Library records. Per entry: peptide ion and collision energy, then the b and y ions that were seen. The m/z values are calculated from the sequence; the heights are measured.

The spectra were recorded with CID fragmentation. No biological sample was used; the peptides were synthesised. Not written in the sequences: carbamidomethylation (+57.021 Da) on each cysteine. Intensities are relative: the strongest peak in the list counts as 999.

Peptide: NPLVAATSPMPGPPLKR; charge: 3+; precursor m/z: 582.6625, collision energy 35
[
	212.103[50] = b2
	305.705[20] = y5++
	325.187[140] = b3
	382.742[160] = y7++
	424.255[120] = b4
	495.293[70] = b5
	496.789[140] = y9++
	513.351[20] = y4
	540.305[150] = y10++
	566.330[70] = b6
	590.829[60] = y11++
	610.404[10] = y5
	626.348[180] = y12++
	661.866[999] = y13++
	667.377[40] = b7
	711.400[599] = y14++
	754.409[20] = b8
	764.478[110] = y7
	767.942[160] = y15++
	982.503[10] = b10
]

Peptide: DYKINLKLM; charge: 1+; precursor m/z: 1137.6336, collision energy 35
[
	407.193[30] = b3
	504.321[20] = y4
	520.277[130] = b4
	618.364[80] = y5
	634.320[140] = b5
	731.448[70] = y6
	747.404[460] = b6
	859.543[80] = y7
	875.499[509] = b7
	988.583[999] = b8
	1022.607[340] = y8
]

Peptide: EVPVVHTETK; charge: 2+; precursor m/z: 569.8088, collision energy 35
[
	229.118[20] = b2
	248.160[20] = y2
	455.753[999] = y8++
	478.251[20] = y4
	505.287[50] = y9++
	524.308[20] = b5
	615.310[40] = y5
	714.378[40] = y6
	891.457[10] = b8
	910.499[160] = y8
]

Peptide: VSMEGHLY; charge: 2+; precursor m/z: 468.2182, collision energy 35
[
	182.081[130] = y1
	187.108[310] = b2
	295.165[40] = y2
	318.148[20] = b3
	375.168[519] = y6++
	377.681[110] = b7++
	418.684[90] = y7++
	432.224[30] = y3
	447.191[110] = b4
	489.246[240] = y4
	618.288[360] = y5
	641.271[50] = b6
	749.329[999] = y6
	754.355[170] = b7
	836.361[370] = y7
]

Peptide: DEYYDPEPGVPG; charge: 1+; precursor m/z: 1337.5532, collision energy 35
[
	426.235[20] = y5
	652.330[40] = y7
	912.326[60] = b7
	1165.468[999] = b10
]

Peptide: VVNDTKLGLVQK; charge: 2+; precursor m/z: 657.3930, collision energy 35
[
	199.144[90] = b2
	275.171[150] = y2
	313.187[90] = b3
	329.218[50] = y6++
	374.240[100] = y3
	414.235[40] = b8++
	428.214[140] = b4
	443.790[70] = y8++
	470.777[50] = b9++
	487.324[90] = y4
	501.303[70] = y9++
	520.311[20] = b10++
	529.262[230] = b5
	544.345[390] = y5
	558.325[999] = y10++
	584.340[170] = b11++
	607.859[340] = y11++
	657.357[20] = b6
	770.441[130] = b7
	785.524[200] = y7
	827.462[80] = b8
	886.572[330] = y8
	940.546[100] = b9
	1001.599[140] = y9
	1039.615[180] = b10
	1115.642[290] = y10
	1167.673[180] = b11
]

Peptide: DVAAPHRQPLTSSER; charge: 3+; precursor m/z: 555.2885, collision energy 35
[
	175.119[10] = y1
	215.103[150] = b2
	286.140[240] = b3
	357.177[110] = b4
	391.194[20] = y3
	395.209[40] = y7++
	438.228[100] = b8++
	454.230[10] = b5
	478.226[60] = y4
	486.754[20] = b9++
	537.289[120] = y9++
	543.296[240] = b10++
	579.273[140] = y5
	591.289[50] = b6
	593.820[20] = b11++
	605.818[70] = y10++
	637.336[20] = b12++
	654.344[989] = y11++
	680.852[20] = b13++
	689.863[190] = y12++
	692.357[20] = y6
	725.381[999] = y13++
	745.373[40] = b14++
	747.390[20] = b7
	789.410[80] = y7
	875.448[30] = b8
	917.469[20] = y8
]

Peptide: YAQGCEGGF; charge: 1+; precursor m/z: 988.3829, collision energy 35
[
	363.166[50] = b3
	409.172[70] = y4
	420.188[50] = b4
	569.202[180] = y5
	580.218[200] = b5
	626.224[500] = y6
	709.261[529] = b6
	754.282[999] = y7
	766.282[280] = b7
	823.304[569] = b8
	825.320[160] = y8
]

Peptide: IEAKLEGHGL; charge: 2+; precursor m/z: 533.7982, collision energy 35
[
	243.134[194] = b2
	313.169[208] = y6++
	314.171[153] = b3
	326.182[42] = y3
	377.216[28] = y7++
	383.204[111] = y4
	412.735[999] = y8++
	439.740[222] = b8++
	442.266[42] = b4
	468.251[513] = b9++
	477.256[264] = y9++
	512.246[264] = y5
	555.350[55] = b5
	625.330[194] = y6
	684.393[97] = b6
	741.414[14] = b7
	753.425[97] = y7
	824.462[458] = y8
	878.473[42] = b8
	935.495[42] = b9
	953.505[55] = y9
]

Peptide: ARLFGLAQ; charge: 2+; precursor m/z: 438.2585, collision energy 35
[
	147.076[330] = y1
	218.114[450] = y2
	228.146[30] = b2
	331.198[60] = y3
	341.230[60] = b3
	365.224[90] = b7++
	388.219[120] = y4
	402.740[20] = y7++
	488.298[140] = b4
	535.287[50] = y5
	545.319[50] = b5
	648.372[60] = y6
	658.404[729] = b6
	729.441[999] = b7
]